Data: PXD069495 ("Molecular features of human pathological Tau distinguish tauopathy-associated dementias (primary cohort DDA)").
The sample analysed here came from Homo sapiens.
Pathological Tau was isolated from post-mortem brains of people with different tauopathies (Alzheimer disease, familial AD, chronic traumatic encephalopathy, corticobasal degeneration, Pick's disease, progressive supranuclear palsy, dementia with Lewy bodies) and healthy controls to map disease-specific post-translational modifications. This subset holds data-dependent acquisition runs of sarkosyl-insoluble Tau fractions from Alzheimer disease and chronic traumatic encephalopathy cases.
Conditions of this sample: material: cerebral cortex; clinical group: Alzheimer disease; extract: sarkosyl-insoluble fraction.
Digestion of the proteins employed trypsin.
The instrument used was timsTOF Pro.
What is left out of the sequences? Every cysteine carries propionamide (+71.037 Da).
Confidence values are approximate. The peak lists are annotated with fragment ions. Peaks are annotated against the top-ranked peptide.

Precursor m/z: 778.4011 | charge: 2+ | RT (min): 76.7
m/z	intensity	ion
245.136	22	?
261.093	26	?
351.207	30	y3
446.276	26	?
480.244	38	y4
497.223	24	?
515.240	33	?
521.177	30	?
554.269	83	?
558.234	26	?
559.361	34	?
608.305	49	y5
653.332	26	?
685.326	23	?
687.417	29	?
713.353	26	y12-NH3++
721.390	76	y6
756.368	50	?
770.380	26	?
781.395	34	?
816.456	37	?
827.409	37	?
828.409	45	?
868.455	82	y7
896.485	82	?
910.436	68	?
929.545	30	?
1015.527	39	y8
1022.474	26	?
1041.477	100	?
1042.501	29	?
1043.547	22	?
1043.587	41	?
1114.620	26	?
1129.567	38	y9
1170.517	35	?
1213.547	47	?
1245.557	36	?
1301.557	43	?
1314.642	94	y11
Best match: LQGQNFFLQEFGK
P(correct): 99%
PTMs: none
Formula: C73H106N18O20
Monoisotopic mass: 1554.7831 Da
Precursor error: +2.9 ppm
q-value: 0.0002
Species: Homo sapiens
Observed mass: 1554.788 Da